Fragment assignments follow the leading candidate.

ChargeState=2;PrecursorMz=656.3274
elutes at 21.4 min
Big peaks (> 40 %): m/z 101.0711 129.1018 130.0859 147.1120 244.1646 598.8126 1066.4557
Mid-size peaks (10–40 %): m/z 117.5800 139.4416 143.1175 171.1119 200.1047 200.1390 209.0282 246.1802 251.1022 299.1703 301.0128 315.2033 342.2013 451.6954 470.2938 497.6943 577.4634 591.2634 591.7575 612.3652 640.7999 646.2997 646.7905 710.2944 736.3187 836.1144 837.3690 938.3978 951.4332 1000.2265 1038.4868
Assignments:
Imm-Q	101.07
y1-H2O+	129.10
y1-NH3+	130.09
y1+	147.11
y2+	246.18
a2+	251.10
y10++	598.81
b6+	736.32
b7+	837.37
Proposed sequence: DYRETATTQVK (high)
Elemental formula: C55H90N16O21
Matched intensity: 44%
Cleavages seen: 5 of 10
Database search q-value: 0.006
Protein match: Cyclophilin TM1367-like domain-containing protein (NITMOv2_1453, A0A0K2GAA9)
Protein positions: 61-71

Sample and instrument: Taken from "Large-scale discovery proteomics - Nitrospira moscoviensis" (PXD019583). Sample origin: Nitrospira moscoviensis. The digestion used trypsin. Instrument = Q Exactive.